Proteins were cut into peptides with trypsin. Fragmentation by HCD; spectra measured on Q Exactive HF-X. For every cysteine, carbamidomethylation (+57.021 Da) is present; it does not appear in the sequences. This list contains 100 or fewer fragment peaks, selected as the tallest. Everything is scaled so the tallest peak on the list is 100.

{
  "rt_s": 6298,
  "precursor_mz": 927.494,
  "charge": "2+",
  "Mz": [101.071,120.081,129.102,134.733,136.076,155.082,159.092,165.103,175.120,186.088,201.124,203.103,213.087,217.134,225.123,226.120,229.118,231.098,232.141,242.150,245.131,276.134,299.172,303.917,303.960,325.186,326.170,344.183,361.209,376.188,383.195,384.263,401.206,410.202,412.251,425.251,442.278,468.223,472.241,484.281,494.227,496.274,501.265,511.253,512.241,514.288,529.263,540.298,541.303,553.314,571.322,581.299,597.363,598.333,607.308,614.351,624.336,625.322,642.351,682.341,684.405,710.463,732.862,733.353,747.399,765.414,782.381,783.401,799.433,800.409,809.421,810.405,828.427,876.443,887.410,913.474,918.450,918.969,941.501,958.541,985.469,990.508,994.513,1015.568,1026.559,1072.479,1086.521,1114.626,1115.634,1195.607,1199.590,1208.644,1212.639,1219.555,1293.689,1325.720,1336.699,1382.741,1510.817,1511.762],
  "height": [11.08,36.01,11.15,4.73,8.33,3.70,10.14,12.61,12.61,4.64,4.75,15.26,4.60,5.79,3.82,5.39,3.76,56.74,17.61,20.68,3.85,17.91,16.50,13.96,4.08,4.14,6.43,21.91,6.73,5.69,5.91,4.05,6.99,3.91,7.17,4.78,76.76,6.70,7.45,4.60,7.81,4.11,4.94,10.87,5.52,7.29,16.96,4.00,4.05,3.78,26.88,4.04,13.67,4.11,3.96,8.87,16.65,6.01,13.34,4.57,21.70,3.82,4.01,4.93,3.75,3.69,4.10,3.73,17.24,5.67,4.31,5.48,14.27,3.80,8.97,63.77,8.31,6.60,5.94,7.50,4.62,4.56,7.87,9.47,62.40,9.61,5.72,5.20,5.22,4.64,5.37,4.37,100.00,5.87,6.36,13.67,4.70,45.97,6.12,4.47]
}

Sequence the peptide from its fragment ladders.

The precursor at m/z 927.494, charge 2+, has a neutral mass of 1852.973 Da.

y-ion series, C-terminus onward, starting at 19.018 (water plus a proton):
y1 175.120: +156.102 = R
y2 232.141: +57.021 = G
y4 442.278: +210.137 = tentatively L/I + P, order unknown
y5 571.322: +129.044 = E
y6 684.405: +113.083 = L/I
y7 799.433: +115.028 = D
y8 913.474: +114.041 = N
y9 1026.559: +113.085 = L/I
y10 1212.639: +186.080 = W
y11 1325.720: +113.081 = L/I
y12 1382.741: +57.021 = G
y13 1510.817: +128.076 = Q
Mass difference, last y ion to MH+: 343.16 = a gap of unknown composition

b ladder as read from the N-terminus, with a proton (1.007) as the base:
b2 231.098: +230.091 = tentatively E + T, or M + V, order unknown
b3 344.183: +113.085 = L/I
b4 472.241: +128.058 = Q
b5 529.263: +57.022 = G
b6 642.351: +113.088 = L/I
b7 828.427: +186.076 = W

These singly charged ions give only part of the sequence: [230.091]LQGLWLNDLE[210.137]GR. Read L as L or I.

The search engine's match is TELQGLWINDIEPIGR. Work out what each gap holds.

230.091: TE, 230.090 by calculation
210.137: PI, 210.137 by calculation
Peptide mass: 1852.968 Da (calculated).

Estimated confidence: 99%
Peaks accounted for:
101.071: imm. Q
159.092: imm. W
175.120: y1
186.088: internal QG
201.124: internal DI-CO
203.103: a2
213.087: b2-H2O
229.118: internal DI
231.098: b2
232.141: y2
242.150: internal LQ
299.172: internal LQG
326.170: b3-H2O
344.183: b3
425.251: y4-NH3
442.278: y4
472.241: b4
501.265: a5
511.253: b5-H2O
512.241: b5-NH3
529.263: b5
553.314: y5-H2O
571.322: y5
614.351: a6
624.336: b6-H2O
625.322: b6-NH3
642.351: b6
684.405: y6
747.399: y13-NH3^2
799.433: y7
828.427: b7
913.474: y8
1026.559: y9
1195.607: y10-NH3
1212.639: y10
1325.720: y11
1382.741: y12
1510.817: y13